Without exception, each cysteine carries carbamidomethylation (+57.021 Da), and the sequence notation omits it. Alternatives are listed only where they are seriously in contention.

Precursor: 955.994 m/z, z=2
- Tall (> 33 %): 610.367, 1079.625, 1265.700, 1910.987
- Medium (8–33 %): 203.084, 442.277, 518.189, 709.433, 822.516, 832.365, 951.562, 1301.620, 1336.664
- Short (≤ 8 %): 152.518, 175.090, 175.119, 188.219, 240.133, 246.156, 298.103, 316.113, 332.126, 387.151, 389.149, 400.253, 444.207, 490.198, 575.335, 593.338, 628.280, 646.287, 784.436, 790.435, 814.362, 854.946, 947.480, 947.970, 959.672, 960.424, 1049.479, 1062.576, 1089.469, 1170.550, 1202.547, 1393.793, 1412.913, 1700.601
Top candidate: MAEGEKWQELVPAPVAR - secure, 99%
Modified residues: none | Explained intensity: 93% | Bond coverage: 13 of 16 | Species: Nitrososphaera viennensis | Observed mass: 1909.973 Da | Residues whose order the peaks leave open: M1-A2, P12-A13, P14-V15
Assignments:
a2	175.090
y1	175.119
b2	203.084
y2	246.156
internal EGE-18	298.103
internal EGE	316.113
b3	332.126
internal AEGE	387.151
b4	389.149
y4	442.277
internal EGEK	444.207
a5	490.198
b5	518.189
y6-17	593.338
y6	610.367
b6-18	628.280
b6	646.287
y7	709.433
y14(2+)	790.435
b7-18	814.362
y8	822.516
b7	832.365
y15(2+)	854.946
precursor-17(2+)	947.480
y9	951.562
b8	960.424
y10	1079.625
b9	1089.469
b10	1202.547
y11	1265.700
b11	1301.620
y12	1393.793
precursor	1910.987

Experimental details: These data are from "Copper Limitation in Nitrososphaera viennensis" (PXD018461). Organism of origin: Nitrososphaera viennensis EN76. Recorded for this sample: strain: EN76; material: cells; treatment: copper limitation (TETA chelator); time: 13 days; extract: TRIzol protein extract. For digestion, trypsin was used. Source instrument: Q Exactive Plus. Fragments with a clear isotope pattern were recalculated as singly charged ions.